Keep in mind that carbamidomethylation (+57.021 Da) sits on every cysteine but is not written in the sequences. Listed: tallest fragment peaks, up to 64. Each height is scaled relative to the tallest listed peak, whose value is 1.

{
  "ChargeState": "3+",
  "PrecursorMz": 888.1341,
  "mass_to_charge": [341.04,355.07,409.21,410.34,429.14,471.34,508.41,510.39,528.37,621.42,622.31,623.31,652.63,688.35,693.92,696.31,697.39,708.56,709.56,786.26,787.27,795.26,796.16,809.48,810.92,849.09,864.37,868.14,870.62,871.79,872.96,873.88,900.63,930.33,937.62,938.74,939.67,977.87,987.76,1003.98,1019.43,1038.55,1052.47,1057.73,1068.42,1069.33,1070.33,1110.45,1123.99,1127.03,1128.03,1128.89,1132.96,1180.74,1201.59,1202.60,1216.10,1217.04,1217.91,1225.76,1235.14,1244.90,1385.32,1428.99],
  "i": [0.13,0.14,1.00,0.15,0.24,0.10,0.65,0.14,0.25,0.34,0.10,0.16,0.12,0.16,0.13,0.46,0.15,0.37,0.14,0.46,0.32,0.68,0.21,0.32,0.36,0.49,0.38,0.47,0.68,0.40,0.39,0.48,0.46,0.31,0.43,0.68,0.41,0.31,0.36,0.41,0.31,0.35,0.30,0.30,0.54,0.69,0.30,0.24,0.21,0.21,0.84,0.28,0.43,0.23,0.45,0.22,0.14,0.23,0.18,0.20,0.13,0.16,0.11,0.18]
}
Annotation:
mz,ion
355.07,y6^2
409.21,y3
410.34,y3+i
508.41,y4
510.39,b5-H2O
528.37,b5
621.42,y5
622.31,y5+i
688.35,b6
708.56,y6
709.56,y6+i
795.26,y15^2
809.48,y7
900.63,b8
937.62,y8
938.74,y18^2
1068.42,y20^2
1069.33,b21-H2O^2
1128.03,b22^2
1132.96,y21^2
1201.59,b23^2
1244.90,b24^2
1428.99,b14
Ranking:
#1 [+43.0058]-GLGQECVLSSSPAVLALQTSLVFSR (prob. 90%)
Modified residues: carbamylation on the N-terminus
Formula: C115H192N32O38S
Backbone bonds with an ion: 15 of 24
Measured neutral mass: 2661.380 Da

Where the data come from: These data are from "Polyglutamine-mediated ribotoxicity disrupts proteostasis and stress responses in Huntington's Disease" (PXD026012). The study covers Homo sapiens and Mus musculus. Recorded for this sample: method: CID, ion trap MS/MS peak list (MaxQuant). The protease used was trypsin. Fragment masses are of low resolution, good to about 0.5 m/z.